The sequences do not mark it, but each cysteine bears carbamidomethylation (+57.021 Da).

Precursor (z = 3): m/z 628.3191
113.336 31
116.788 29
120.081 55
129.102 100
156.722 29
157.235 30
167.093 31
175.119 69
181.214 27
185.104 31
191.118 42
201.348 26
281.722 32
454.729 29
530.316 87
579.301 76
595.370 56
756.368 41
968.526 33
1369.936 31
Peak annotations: none made
Proposed sequence: none found
Measured neutral mass: 1881.935 Da

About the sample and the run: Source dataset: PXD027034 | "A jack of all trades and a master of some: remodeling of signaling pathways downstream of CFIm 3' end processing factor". Species: Homo sapiens. Conditions of this sample: material: cultured cells (cell line). Spectrometer: Q Exactive HF.